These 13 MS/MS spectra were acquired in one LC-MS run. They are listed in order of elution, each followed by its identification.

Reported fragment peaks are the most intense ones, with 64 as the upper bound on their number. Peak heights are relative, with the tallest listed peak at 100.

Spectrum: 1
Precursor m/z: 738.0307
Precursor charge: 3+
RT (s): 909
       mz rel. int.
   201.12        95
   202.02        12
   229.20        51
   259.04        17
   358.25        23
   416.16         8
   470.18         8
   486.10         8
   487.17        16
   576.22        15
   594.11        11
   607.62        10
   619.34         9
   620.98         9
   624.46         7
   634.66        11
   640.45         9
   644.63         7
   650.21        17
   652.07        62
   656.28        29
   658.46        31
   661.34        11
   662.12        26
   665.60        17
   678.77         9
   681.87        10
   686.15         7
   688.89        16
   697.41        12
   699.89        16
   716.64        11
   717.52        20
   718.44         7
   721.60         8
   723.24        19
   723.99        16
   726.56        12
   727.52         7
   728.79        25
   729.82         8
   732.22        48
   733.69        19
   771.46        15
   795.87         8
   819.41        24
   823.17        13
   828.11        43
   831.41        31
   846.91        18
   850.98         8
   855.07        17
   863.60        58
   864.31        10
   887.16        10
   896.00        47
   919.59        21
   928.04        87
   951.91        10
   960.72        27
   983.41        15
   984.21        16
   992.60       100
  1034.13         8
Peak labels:
y6 658.46
y12++ 697.41
y14++ +NM[+15.9949] 828.11
y15++ +A 863.60
y15+++ 576.22
y16++ +E 928.04
y16+++ 619.34
y17++ +E 992.60
b2 +DL 229.20
b3 +E 358.25
b4 +E 487.17
b7 +ANM[+15.9949] 819.41
b12++ 721.60
b17-H2O++ 960.72
a2 201.12
y11++ or y6-H2O 640.45
precursor-H2O+++ 732.22
Top candidate: DLEEANM[+15.9949]NHENQLGGLRKK (0.90)

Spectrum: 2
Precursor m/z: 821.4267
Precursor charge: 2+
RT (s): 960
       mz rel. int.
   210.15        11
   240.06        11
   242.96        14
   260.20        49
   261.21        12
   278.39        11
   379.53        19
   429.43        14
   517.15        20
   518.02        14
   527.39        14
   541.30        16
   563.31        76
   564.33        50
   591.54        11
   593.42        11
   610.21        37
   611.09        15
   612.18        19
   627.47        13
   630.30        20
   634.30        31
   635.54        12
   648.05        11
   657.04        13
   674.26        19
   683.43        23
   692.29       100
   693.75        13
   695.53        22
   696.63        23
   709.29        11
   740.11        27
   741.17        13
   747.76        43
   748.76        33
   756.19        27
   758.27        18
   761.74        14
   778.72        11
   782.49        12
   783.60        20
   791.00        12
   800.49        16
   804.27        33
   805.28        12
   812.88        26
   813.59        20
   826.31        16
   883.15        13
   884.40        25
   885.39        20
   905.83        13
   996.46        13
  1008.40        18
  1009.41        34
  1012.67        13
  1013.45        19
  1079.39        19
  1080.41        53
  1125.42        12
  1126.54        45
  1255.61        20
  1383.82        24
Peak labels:
y5 563.31
y6 +A 634.30
y8 +HL 884.40
y12++ 692.29
b4 517.15
b5 +I 630.30
b6 +Q 758.27
b8 +HL 1008.40
b2 or y2-H2O 260.20
Top candidate: MQKEIQHLAPSTMK (0.99)

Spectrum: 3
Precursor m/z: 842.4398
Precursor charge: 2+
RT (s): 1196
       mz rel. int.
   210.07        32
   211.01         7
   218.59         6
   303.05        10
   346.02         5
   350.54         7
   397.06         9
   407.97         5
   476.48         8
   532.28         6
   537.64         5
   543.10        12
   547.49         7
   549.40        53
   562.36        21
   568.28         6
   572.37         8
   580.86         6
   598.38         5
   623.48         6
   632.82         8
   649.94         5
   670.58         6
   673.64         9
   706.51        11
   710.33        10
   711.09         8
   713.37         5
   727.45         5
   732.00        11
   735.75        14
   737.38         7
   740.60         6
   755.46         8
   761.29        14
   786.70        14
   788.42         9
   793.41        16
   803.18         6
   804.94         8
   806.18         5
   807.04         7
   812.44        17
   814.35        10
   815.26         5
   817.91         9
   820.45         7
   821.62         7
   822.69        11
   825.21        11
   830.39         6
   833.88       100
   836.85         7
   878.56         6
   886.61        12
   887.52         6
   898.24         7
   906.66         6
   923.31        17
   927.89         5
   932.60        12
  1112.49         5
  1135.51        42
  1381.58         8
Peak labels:
y2 +QR 303.05
y4 +FV 549.40
y6 +PD 761.29
y9 +TLH 1112.49
y12++ +PNR 740.60
y13++ +F 814.35
b5 572.37
b8 +TLH 923.31
b10 +PD 1135.51
b12 +FV 1381.58
b13++ +Q 755.46
y4-NH3 532.28
y13-H2O++ 804.94
Top candidate: GFPNRTLHPDFVQR (0.99)

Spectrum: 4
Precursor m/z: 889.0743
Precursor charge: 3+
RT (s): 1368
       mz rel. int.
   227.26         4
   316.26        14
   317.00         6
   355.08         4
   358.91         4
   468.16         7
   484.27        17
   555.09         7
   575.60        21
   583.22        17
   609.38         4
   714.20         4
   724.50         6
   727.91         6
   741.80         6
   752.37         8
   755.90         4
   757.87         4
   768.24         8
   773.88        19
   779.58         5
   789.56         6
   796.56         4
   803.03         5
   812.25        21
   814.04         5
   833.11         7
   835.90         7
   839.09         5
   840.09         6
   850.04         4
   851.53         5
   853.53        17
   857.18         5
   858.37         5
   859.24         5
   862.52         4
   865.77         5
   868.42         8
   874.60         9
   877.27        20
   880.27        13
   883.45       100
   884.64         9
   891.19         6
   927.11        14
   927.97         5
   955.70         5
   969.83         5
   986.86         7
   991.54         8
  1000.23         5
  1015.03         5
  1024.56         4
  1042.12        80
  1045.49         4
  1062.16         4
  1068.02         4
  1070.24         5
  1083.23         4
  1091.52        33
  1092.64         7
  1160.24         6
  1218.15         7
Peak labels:
y5++ 316.26
y9++ 575.60
y13++ 789.56
y14++ +K 853.53
y15++ +F 927.11
y16++ +E 991.54
y17++ +T 1042.12
y18++ +V 1091.52
y19++ +H 1160.24
y19+++ 773.88
y20+++ +D 812.25
b4 484.27
b5 +V 583.22
precursor-H2O+++ 883.45
Top candidate: C[+57.0215]ADHVTEFKSILDEC[+57.0215]NDRVNSR (0.90)

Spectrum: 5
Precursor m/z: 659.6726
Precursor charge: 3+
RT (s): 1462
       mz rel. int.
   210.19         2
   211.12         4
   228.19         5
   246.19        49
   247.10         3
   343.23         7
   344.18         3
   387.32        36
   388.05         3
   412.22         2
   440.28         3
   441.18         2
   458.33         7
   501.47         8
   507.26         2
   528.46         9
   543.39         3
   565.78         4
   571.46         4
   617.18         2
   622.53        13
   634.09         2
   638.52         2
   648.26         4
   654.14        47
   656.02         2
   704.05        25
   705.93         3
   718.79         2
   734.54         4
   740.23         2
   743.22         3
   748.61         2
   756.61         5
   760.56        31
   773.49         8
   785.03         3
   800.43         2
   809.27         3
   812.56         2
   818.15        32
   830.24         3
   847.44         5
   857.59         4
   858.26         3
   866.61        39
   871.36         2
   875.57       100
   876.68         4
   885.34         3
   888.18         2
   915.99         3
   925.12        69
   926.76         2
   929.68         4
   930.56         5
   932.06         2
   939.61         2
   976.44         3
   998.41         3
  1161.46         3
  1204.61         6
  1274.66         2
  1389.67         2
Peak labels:
y2 +AR 246.19
y7 773.49
y7++ 387.32
y10++ +ELD 565.78
y12++ +YL 704.05
y13++ +L 760.56
y14++ +D 818.15
y15++ +D 875.57
y16++ +V 925.12
b4 458.33
b5 +L 571.46
b6 +Y 734.54
b7 +L 847.44
b8 +E 976.44
b10 +LD 1204.61
b15++ 866.61
y12-NH3 1389.67
y16-H2O++ 915.99
b2-H2O 210.19
b4-H2O 440.28
a5 543.39
y11++ or b11-H2O++ 622.53
Top candidate: KVDDLYLELDGAQRDAR (0.99)

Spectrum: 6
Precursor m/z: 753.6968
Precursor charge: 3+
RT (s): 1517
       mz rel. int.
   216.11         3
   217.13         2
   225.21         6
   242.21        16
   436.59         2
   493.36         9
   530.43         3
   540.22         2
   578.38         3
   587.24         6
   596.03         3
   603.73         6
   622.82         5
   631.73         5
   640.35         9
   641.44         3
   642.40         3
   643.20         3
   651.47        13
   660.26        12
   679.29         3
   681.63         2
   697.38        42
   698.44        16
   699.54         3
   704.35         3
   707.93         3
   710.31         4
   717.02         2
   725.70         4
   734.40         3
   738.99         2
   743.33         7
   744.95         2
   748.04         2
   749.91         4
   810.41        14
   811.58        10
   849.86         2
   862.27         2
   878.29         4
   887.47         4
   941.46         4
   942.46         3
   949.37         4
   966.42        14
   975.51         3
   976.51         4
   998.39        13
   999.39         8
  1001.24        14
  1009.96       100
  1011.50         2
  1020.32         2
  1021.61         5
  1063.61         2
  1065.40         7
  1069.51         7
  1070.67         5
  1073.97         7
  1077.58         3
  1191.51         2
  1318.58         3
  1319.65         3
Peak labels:
y4 493.36
y5 +F 640.35
y6 +G 697.38
y7 +I 810.41
y8 +M 941.46
y9 +G 998.39
y10 +A 1069.51
y18++ 966.42
y19++ +S 1009.96
b2 +LQ 242.21
b9 975.51
b11++ +SQ 596.03
b13++ +AG 660.26
y19-NH3++ 1001.24
b2-NH3 225.21
y5 13C 641.44
y6 13C 698.44
y9 13C 999.39
y10 13C 1070.67
Top candidate: LQSGTNRFASQAGMIGFGTC[+57.0215]R (0.99)

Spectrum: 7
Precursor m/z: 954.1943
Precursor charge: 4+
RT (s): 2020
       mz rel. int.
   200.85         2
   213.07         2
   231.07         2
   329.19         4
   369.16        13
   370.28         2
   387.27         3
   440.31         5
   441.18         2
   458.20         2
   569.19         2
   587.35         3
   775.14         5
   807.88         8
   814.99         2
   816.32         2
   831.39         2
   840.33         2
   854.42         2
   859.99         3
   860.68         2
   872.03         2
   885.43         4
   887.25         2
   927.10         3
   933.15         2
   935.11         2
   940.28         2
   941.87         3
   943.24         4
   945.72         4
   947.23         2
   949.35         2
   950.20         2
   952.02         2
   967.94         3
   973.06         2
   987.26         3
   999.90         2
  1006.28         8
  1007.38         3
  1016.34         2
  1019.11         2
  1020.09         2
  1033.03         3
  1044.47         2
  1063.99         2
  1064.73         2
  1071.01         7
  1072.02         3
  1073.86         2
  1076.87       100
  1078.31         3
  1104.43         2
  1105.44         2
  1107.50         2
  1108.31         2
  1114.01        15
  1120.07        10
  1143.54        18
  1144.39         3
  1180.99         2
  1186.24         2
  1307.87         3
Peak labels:
y3++ +KPR 200.85
y13++ 775.14
y15++ +GI 859.99
y19++ 1107.50
b3 +EEQ 387.27
b4 +A 458.20
b5 +E 587.35
b3-H2O 369.16
b4-H2O 440.31
b9-NH3 940.28
a2 231.07
b20++ or y29+++ 1076.87
y30-NH3+++ or y30-H2O+++ 1114.01
y20++ or y31+++ 1143.54
b3-H2O 13C 370.28
b4-H2O 13C 441.18
Top candidate: EEQAEPDGTDEAEKASNMYGIGC[+57.0215]EEFLKALTKPR (0.99)

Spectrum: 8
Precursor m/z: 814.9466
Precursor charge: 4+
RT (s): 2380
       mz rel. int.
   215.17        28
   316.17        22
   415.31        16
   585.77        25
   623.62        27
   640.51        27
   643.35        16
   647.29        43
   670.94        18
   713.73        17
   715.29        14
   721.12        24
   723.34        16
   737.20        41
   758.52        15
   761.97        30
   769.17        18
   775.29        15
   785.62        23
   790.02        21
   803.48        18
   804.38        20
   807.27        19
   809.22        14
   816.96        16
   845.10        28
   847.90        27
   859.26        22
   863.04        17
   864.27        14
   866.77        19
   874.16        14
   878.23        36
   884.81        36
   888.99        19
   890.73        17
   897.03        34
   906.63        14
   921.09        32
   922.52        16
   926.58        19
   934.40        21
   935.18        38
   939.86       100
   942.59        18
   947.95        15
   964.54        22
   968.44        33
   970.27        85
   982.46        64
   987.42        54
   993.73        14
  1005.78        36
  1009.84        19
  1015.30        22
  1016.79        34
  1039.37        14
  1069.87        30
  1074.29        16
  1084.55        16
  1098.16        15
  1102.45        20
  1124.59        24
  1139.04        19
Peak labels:
y6 640.51
y7 +Y 803.48
y16++ 1009.84
b2 +TL 215.17
b10 982.46
b17++ 884.81
y8-H2O 922.52
Top candidate: TLVKGAIISVDAAPFRQWYEAHYALPLAR (0.90)

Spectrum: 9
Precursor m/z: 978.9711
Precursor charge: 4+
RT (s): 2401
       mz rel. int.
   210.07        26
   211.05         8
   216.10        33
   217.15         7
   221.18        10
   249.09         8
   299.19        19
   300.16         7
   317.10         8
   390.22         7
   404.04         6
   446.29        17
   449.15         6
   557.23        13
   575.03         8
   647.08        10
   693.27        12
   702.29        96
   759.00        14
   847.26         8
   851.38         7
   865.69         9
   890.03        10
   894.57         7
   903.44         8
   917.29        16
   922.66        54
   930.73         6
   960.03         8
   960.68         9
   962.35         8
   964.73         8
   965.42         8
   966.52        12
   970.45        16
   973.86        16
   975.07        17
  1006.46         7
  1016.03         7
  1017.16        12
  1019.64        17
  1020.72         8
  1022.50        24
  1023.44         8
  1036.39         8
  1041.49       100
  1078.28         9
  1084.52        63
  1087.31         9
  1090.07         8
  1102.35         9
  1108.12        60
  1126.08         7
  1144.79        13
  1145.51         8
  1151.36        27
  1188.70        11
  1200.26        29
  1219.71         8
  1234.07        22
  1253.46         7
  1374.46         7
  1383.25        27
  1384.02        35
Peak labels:
y8 962.35
y9 +G 1019.64
y13++ 702.29
y16++ +TII 865.69
y18++ +SE 973.86
y20++ +KV 1087.31
y24+++ 890.03
y26+++ +LP 960.03
b2 +NT 216.10
b3 +T 317.10
b10 1036.39
b3-H2O 299.19
b4-H2O 446.29
y9 13C 1020.72
Top candidate: NTTFEAEGGELPYEAMKVSETIIPSQAGWNKGDSQK (0.90)

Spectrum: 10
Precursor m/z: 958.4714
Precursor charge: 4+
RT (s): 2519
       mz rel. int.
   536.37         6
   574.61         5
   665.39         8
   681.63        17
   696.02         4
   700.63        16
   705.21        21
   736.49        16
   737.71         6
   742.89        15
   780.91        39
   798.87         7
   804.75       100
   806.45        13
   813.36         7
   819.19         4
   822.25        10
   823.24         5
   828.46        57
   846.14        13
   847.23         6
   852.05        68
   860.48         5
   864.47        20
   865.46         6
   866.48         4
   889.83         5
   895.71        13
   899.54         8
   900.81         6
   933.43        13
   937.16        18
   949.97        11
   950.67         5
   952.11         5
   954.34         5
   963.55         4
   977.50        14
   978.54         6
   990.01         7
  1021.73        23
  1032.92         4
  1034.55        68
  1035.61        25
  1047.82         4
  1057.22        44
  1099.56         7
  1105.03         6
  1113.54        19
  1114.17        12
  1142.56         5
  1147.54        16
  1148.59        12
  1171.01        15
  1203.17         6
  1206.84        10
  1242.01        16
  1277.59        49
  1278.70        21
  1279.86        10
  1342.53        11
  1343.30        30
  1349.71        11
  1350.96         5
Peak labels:
y5 665.39
y6 +A 736.49
y7 +Q 864.47
y8 +I 977.50
y9 +G 1034.55
y10 +L 1147.54
y11 +M 1278.70
y12 +A 1349.71
b6 813.36
b11++ 700.63
b13++ +PD 806.45
b15++ +GE 899.54
b17++ +ED 1021.73
b17+++ 681.63
b18++ +A 1057.22
b18+++ 705.21
b19++ +L 1113.54
b19+++ 742.89
b20++ +N 1171.01
b20+++ 780.91
b21+++ +A 804.75
b22++ +A 1242.01
b22+++ 828.46
b23++ +A 1277.59
b23+++ 852.05
b24++ +M 1342.53
b25+++ +L 933.43
y17++ or b24+++ 895.71
y7 13C 865.46
y8 13C 978.54
y9 13C 1035.61
y10 13C 1148.59
y11 13C 1279.86
Top candidate: FKQRPREEQAEPDGEEDALNAAAMLGIQAEEFLK (0.99)

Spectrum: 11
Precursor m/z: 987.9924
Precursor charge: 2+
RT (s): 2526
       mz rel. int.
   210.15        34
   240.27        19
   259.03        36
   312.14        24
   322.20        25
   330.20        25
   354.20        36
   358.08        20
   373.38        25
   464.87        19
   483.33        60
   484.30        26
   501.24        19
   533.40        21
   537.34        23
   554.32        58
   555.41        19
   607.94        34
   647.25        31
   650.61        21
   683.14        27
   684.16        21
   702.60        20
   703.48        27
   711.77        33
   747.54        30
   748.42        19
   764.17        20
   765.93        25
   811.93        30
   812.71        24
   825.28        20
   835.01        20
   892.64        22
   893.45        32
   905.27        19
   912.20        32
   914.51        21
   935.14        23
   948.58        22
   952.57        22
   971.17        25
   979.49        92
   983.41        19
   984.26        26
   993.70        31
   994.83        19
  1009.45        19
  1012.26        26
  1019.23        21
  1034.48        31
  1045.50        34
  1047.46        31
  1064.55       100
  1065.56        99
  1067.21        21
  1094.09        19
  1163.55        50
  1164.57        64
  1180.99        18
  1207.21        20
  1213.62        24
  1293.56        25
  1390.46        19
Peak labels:
y2 +FR 322.20
y4 +SK 537.34
y5 +L 650.61
y7 +QN 892.64
y8 +T 993.70
y9 +A 1064.55
y10 +V 1163.55
y11++ +E 647.25
y12++ +E 711.77
b3 +[-17.0265]-QIE 354.20
b4 +E 483.33
b5 +A 554.32
b6 +E 683.14
b8-H2O 893.45
b4 13C 484.30
b5 13C 555.41
y8 13C 994.83
Top candidate: [-17.0265]-QIEEAEEVATQNLSKFR (0.99)

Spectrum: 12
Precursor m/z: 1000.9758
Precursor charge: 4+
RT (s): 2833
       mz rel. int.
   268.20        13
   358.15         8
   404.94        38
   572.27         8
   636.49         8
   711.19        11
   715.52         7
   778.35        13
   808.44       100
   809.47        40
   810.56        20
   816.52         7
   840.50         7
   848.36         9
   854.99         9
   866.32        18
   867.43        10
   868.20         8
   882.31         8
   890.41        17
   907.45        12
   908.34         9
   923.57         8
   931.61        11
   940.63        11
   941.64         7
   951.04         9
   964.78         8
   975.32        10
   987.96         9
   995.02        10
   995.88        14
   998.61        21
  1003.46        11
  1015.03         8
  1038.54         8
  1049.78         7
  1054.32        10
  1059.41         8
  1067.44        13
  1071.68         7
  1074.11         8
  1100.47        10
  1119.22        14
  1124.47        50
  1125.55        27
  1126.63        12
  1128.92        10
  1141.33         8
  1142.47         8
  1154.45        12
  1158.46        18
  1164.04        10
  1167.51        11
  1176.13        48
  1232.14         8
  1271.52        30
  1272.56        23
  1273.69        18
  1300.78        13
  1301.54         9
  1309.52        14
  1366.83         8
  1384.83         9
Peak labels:
y5 711.19
y6 +P 808.44
y6++ 404.94
y7 +V 907.45
y8 +C[+57.0215] 1067.44
y9 +G 1124.47
y10 +F 1271.52
y10++ 636.49
b8 866.32
b18++ 940.63
b20++ +LN 1054.32
b25++ 1309.52
b8-H2O 848.36
b18-H2O++ 931.61
b19-H2O++ 987.96
y7-NH3 or b17++ 890.41
y6 13C 809.47
b8 13C 867.43
y7 13C 908.34
y9 13C 1125.55
y10 13C 1272.56
Top candidate: ATGSEIFC[+57.0215]PGKC[+57.0215]ASIQATLNQDPVAIFGC[+57.0215]VPTQFC[+57.0215]R (0.90)

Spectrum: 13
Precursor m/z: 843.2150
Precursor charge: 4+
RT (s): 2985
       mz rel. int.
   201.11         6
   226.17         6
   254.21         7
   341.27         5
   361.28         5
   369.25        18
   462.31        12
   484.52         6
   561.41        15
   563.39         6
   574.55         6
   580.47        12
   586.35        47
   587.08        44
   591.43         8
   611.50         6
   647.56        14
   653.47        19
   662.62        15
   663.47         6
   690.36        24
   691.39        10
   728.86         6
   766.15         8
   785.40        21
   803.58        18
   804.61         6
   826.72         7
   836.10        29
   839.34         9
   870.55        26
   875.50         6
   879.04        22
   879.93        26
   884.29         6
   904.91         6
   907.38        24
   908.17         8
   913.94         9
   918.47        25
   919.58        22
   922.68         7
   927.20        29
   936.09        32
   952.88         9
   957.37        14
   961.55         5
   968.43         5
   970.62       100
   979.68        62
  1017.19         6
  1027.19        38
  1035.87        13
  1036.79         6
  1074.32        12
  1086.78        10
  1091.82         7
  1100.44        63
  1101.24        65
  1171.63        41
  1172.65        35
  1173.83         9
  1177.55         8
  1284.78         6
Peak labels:
y3 +RAD 361.28
y4 +T 462.31
y5 +V 561.41
y6 +E 690.36
y7 +I 803.58
y8 +D 918.47
y11 +PGV 1171.63
b3 +LIN 341.27
b5 +LH 591.43
b6 +A 662.62
b16++ 879.04
b18+++ +IS 653.47
b19++ +I 1035.87
b22++ +EPG 1177.55
b15-H2O++ 826.72
a5 563.39
b20++ or y20++ 1100.44
b6 13C 663.47
y6 13C 691.39
y7 13C 804.61
y11 13C 1172.65
Top candidate: LINLHAPAEVLRQITSISIEPGVDIEVTRAD (0.99)

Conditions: The biological source of the sample is Caenorhabditis elegans. Conditions of this sample: strain: N2; genotype: wild type; material: whole worms; time: young adult; extract: amyloid enrichment (water-recovered, NaCl-precipitated insoluble fraction). Proteins were cut into peptides with trypsin. MS2 spectra: HCD, acquired on Orbitrap Fusion Lumos. Low-resolution MS/MS; allow 0.5 m/z on fragment masses.